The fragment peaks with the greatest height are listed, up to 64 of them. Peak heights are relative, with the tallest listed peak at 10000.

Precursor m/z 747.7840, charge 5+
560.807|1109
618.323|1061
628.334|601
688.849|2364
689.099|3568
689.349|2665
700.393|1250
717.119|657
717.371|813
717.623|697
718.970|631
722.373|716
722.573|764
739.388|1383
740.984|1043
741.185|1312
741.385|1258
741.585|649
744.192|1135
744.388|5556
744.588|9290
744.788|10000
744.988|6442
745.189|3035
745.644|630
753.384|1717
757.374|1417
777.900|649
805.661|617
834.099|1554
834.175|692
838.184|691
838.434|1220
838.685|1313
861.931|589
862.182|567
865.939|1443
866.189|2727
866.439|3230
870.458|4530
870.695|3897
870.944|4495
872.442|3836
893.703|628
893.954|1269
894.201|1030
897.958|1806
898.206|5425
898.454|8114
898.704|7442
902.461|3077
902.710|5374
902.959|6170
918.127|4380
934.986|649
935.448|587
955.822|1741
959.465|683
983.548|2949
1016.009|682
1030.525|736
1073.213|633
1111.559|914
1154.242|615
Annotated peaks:
y11++	700.393
y14++ +EEE	893.954
y18+++	753.384
y20+++ +LE	834.099
y21+++ +D	872.442
y22+++ +H	918.127
y23+++ +L	955.822
b5	628.334
b6 +E	757.374
b7 +I	870.458
b8 +L	983.548
b9++ +H	560.807
b10++ +D	618.323
b12++ +LE	739.388
b25+++	1030.525
b26+++ +Q	1073.213
b28+++ +NE	1154.242
prec-H2O^5	744.192
prec-NH3^5	744.388
prec-NH3^5 M+1	744.588
prec-NH3^5 M+2	744.788
prec-NH3^5 M+3	744.988
Candidate sequences: {"KQELEEILHDLESRVEEEEERNQILQNEKK": "high"}
Chemical formula: C157H260N46O59 | Calculated mass: 3733.8759 Da | Error: +2.1 ppm | Explained intensity: 42% | Bonds covered: 12 of 29 | Protein: Myosin-10 (MYH10, P35580) | Protein's organism: Homo sapiens | Precursor neutral mass: 3733.884 Da | Order not shown by the fragments: K1-E5, L11-E12, S13-E16, E20-L25, N27-E28

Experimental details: Sample origin: Homo sapiens. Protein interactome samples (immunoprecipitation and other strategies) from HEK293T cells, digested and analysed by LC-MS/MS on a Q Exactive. Sample details: strain: HEK293T; material: cells; treatment: control immunoprecipitation. The protein sample was treated with trypsin for digestion. Frag. method: HCD.